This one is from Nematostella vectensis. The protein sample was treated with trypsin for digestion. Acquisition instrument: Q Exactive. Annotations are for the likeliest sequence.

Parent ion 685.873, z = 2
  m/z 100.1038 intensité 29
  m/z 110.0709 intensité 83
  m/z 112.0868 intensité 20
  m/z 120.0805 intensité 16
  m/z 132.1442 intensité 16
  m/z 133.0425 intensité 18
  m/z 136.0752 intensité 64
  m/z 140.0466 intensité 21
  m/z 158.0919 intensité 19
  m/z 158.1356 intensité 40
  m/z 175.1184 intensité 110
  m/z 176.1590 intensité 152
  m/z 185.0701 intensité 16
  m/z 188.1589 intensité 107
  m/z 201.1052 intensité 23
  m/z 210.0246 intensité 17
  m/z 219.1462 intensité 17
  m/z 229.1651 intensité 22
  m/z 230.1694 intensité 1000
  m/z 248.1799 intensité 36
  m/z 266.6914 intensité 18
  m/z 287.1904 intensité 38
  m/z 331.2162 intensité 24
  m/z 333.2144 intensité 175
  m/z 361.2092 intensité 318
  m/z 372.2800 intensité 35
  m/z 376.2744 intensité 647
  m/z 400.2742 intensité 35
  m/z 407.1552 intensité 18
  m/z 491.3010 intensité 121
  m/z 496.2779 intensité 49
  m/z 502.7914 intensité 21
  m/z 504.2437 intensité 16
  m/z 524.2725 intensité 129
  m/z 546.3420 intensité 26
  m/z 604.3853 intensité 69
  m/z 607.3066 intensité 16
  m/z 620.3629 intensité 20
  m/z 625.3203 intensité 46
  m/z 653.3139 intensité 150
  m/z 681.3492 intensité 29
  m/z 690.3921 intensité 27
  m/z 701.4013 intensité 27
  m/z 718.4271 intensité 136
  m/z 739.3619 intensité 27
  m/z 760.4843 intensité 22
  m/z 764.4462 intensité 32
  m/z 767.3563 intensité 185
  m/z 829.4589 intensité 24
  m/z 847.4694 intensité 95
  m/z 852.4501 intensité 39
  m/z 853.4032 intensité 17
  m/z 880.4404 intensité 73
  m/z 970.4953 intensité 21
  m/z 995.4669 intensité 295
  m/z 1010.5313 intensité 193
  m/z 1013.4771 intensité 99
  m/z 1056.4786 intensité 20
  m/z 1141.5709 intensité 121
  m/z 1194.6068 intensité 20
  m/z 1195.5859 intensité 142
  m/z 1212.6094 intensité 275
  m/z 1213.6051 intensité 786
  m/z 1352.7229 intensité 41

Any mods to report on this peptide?
Reportable modification: yes; a TMT 6/10/11-plex tag on the N-terminus and a TMT 6/10/11-plex tag on K7.

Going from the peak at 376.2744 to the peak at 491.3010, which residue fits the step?
For a gap of 115.0266, the match is aspartate (D), with residue mass 115.0269.

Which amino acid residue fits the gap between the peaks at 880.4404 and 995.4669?
Spacing 115.0265 -> aspartate (D), residue mass 115.0269.

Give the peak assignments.
  376.2744 y1 +K[TMT6plex]
  491.3010 y2 +D
  604.3853 y3 +L
  718.4271 y4 +N
  847.4694 y5 +E
  1010.5313 y6 +Y
  361.2092 b1 +[TMT6plex]-M
  524.2725 b2 +Y
  653.3139 b3 +E
  767.3563 b4 +N
  880.4404 b5 +L
  995.4669 b6 +D
  701.4013 y4-NH3
  829.4589 y5-H2O
  333.2144 a1
  496.2779 a2
  625.3203 a3
  739.3619 a4
  852.4501 a5
  407.1552 YEN internal
  136.0752 Y immonium
  230.1694 cleaved tag

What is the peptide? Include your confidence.
1. [TMT6plex]-MYENLDK[TMT6plex] (confident, 99%)

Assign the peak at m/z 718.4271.
mz=718.4271; ion=y4; description=the last 4 residues (NLDK), charge 1+

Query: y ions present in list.
y1, y2, y3, y4, y5 and y6.